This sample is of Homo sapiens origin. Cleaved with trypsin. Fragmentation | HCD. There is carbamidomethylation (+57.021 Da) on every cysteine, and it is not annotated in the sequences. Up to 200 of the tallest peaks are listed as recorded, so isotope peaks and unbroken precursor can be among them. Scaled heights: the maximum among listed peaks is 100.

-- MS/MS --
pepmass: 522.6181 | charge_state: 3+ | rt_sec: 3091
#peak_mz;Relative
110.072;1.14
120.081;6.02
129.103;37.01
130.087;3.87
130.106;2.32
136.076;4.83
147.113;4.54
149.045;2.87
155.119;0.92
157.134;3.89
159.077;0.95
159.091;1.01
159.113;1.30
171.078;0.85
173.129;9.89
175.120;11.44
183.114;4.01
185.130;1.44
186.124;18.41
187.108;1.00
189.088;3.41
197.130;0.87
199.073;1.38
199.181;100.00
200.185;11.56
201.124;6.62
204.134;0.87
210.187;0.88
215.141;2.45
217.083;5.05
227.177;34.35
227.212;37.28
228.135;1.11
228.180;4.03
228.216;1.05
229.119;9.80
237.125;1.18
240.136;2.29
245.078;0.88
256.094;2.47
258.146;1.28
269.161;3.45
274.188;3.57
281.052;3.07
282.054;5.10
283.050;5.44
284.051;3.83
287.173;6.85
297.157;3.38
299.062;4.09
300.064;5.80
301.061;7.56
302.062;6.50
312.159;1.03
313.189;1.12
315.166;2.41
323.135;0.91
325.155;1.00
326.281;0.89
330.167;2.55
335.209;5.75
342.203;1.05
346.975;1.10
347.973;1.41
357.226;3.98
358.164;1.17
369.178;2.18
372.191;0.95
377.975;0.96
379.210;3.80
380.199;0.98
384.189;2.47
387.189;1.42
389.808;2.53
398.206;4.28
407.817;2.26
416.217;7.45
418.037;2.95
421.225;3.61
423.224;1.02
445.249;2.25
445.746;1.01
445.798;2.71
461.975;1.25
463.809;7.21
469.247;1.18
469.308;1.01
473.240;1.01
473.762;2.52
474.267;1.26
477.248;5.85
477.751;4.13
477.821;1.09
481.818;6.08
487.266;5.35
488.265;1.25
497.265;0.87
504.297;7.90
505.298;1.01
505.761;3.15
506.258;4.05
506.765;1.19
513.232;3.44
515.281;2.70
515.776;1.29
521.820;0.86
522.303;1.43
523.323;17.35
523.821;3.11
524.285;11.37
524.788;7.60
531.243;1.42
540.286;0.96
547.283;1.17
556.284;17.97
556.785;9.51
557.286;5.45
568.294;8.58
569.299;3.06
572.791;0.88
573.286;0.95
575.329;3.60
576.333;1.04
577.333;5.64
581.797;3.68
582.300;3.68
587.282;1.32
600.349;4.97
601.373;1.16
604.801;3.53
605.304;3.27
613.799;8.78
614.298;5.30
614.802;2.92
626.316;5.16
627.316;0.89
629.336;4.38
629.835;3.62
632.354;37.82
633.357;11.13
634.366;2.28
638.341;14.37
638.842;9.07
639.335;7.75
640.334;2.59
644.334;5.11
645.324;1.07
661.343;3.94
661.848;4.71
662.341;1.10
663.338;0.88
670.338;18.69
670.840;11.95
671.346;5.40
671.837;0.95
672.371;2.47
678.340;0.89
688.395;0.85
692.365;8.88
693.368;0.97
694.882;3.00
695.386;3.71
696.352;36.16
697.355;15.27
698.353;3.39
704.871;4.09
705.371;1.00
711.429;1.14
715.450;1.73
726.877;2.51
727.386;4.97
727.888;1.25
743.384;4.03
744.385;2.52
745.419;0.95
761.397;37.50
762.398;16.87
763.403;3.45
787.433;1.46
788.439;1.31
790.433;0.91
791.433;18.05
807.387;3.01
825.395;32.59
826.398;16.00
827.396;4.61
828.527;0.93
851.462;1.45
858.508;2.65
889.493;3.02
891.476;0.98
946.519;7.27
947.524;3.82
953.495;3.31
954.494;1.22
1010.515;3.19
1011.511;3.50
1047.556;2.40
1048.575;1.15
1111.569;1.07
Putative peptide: LLLDTGKEGAFM(+15.99)VR (confident)
Mods: oxidation on M12; Calculated monoisotopic mass: 1564.8283 Da; Error: +2.7 ppm; Protein match: Tyrosine-protein kinase ITK/TSK (ITK, Q08881); Location: 252-265; Protein's organism: Homo sapiens; Neutral mass: 1564.832 Da
Matched peaks: 175.120 y1 | 274.188 y2 | 421.225 y3 | 568.294 y4 | 639.335 y5 | 696.352 y6 | 825.395 y7 | 953.495 y8 | 477.248 y8^2 | 1010.515 y9 | 505.761 y9^2 | 1111.569 y10 | 556.284 y10^2 | 613.799 y11^2 | 670.338 y12^2 | 726.877 y13^2 | 227.177 b2 | 357.226 y3-64 | 504.297 y4-64 | 575.329 y5-64 | 632.354 y6-64 | 761.397 y7-64 | 807.387 y7-18 | 889.493 y8-64 | 445.249 y8-64^2 | 946.519 y9-64 | 473.762 y9-64^2 | 1047.556 y10-64 | 524.285 y10-64^2 | 547.283 y10-18^2 | 581.797 y11-64^2 | 638.341 y12-64^2 | 694.882 y13-64^2 | 199.181 a2 | 269.161 int TGK-18 | 287.173 int TGK | 297.157 int GKE-18 | 312.159 int LDT-18 | 315.166 int GKE | 330.167 int LDT | 342.203 int LLD | 372.191 int GKEG | 387.189 int LDTG | 416.217 int TGKE | 120.081 immonium F | 200.185 a2 isotope | 228.180 b2 isotope | 474.267 y9-64^2 isotope | 477.751 y8^2 isotope | 505.298 y4-64 isotope | 524.788 y10-64^2 isotope | 556.785 y10^2 isotope | 557.286 y10^2 2nd isotope | 569.299 y4 isotope | 576.333 y5-64 isotope | 582.300 y11-64^2 isotope | 614.298 y11^2 isotope | 614.802 y11^2 2nd isotope | 633.357 y6-64 isotope | 634.366 y6-64 2nd isotope | 638.842 y12-64^2 isotope | 640.334 y5 isotope | 670.840 y12^2 isotope | 671.346 y12^2 2nd isotope | 695.386 y13-64^2 isotope | 697.355 y6 isotope | 698.353 y6 2nd isotope | 762.398 y7-64 isotope | 763.403 y7-64 2nd isotope | 826.398 y7 isotope | 827.396 y7 2nd isotope | 947.524 y9-64 isotope | 954.494 y8 isotope | 1011.511 y9 isotope